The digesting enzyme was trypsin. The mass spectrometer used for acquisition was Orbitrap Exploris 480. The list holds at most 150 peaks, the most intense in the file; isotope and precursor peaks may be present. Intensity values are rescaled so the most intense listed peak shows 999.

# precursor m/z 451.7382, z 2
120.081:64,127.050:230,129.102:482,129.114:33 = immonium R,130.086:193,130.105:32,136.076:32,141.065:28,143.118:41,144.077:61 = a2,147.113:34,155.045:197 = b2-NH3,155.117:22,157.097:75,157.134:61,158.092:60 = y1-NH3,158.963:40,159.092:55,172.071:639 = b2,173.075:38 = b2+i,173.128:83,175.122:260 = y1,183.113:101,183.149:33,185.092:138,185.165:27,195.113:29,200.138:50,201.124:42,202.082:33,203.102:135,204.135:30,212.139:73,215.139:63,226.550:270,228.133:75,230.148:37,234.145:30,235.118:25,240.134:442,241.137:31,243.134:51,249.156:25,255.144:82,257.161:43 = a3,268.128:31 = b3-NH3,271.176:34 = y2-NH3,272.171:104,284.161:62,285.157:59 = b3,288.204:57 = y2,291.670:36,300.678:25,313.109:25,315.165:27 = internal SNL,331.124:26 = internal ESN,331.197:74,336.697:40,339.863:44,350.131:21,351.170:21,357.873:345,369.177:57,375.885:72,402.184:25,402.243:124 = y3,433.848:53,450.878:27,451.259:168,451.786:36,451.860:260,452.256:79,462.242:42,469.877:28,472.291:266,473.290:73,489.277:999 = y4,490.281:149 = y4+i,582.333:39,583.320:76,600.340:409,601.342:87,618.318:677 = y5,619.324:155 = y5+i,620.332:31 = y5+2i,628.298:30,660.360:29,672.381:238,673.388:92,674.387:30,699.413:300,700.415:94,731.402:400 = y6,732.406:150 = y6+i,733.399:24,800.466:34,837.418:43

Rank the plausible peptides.
GNLESNLR, confident, 99%

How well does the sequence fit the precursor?
The expected m/z is 451.7381, making the error +0.1 ppm.

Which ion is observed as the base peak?
m/z 489.277, ion y4, the last 4 residues (SNLR), charge 1+.

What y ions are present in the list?
y1, y2, y3, y4, y5 and y6.